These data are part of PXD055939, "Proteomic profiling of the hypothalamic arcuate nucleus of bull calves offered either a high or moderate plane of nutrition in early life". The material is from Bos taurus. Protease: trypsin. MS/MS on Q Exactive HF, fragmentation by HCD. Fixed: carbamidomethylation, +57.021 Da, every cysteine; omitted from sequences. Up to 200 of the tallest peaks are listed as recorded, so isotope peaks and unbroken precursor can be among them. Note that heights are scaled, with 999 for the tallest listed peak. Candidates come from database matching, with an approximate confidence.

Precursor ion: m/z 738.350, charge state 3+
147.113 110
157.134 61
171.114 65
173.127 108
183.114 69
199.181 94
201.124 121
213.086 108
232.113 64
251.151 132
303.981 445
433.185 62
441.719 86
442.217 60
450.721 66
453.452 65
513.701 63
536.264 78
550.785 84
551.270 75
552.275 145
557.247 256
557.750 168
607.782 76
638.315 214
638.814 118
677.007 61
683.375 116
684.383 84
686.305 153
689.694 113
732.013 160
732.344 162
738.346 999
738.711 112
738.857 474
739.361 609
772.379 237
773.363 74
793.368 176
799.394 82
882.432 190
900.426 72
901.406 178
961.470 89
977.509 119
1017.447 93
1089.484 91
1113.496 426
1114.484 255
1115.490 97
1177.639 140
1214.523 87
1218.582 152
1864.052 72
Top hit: LHCFQLTVTPDEGYYQGGK
Confidence in the match: 99%
Formula: C99H145N25O31S; Explained intensity: 39%; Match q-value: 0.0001; From protein: NEDD8-conjugating enzyme UBE2F (UBE2F, Q1RMW1); Taxon: Bos taurus; Neutral mass: 2212.028 Da; Order taken from the database: L1-H2, C3-Q5, P10-D11, E12-Y14, Y15-G18
Peak identities: 738.346 [prec+++], 1113.496 [y10], 557.247 [y10++], 882.432 [b7-H2O], 901.406 [y8], 557.750 [y10++ M+1], 686.305 [b5], 552.275 [y5], 251.151 [b2], 147.113 [y1], 1214.523 [y11], 441.719 [b7-H2O++], 550.785 [b9++], 799.394 [b6], 607.782 [y11++], 900.426 [b7], 450.721 [b7++], 442.217 [b7-H2O++ M+1]